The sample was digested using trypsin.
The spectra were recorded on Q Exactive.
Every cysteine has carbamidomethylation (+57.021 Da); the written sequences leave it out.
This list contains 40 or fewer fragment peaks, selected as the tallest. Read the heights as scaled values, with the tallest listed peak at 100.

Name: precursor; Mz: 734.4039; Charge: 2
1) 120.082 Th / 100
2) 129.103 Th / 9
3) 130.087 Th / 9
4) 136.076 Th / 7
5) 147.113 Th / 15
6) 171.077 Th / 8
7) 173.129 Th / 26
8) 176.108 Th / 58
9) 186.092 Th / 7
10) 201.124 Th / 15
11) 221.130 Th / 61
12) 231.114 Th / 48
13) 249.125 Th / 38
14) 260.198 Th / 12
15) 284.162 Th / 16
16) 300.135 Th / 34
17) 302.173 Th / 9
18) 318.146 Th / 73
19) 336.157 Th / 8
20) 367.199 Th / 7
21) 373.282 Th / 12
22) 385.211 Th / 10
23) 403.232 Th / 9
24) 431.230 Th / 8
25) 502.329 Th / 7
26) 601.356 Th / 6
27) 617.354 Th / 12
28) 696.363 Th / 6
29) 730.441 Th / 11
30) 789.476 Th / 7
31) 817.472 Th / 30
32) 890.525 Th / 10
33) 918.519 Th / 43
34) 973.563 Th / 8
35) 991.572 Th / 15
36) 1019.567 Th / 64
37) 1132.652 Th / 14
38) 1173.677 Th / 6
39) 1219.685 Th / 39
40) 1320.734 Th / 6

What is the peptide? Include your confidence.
{"FTSLTTSLS[Formyl]ELLK": 0.90}

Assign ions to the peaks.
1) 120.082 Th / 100 Imm-F
2) 129.103 Th / 9 y1-H2O+
3) 130.087 Th / 9 y1-NH3+
4) 136.076 Th / 7 none
5) 147.113 Th / 15 y1+
6) 171.077 Th / 8 none
7) 173.129 Th / 26 internal SL-CO
8) 176.108 Th / 58 none
9) 186.092 Th / 7 none
10) 201.124 Th / 15 internal SL
11) 221.130 Th / 61 a2+
12) 231.114 Th / 48 b2-H2O+
13) 249.125 Th / 38 b2+
14) 260.198 Th / 12 y2+
15) 284.162 Th / 16 internal TSL-H2O
16) 300.135 Th / 34 none
17) 302.173 Th / 9 internal TSL
18) 318.146 Th / 73 b3-H2O+
19) 336.157 Th / 8 b3+
20) 367.199 Th / 7 none
21) 373.282 Th / 12 y3+
22) 385.211 Th / 10 none
23) 403.232 Th / 9 none
24) 431.230 Th / 8 b4-H2O+
25) 502.329 Th / 7 y4+
26) 601.356 Th / 6 none
27) 617.354 Th / 12 y5+
28) 696.363 Th / 6 none
29) 730.441 Th / 11 y6+
30) 789.476 Th / 7 none
31) 817.472 Th / 30 y7+
32) 890.525 Th / 10 none
33) 918.519 Th / 43 y8+
34) 973.563 Th / 8 none
35) 991.572 Th / 15 none
36) 1019.567 Th / 64 y9+
37) 1132.652 Th / 14 y10+
38) 1173.677 Th / 6 none
39) 1219.685 Th / 39 y11+
40) 1320.734 Th / 6 y12+

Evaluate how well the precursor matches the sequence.
Using the theoretical m/z of 734.4007, one obtains an error of +4.4 ppm.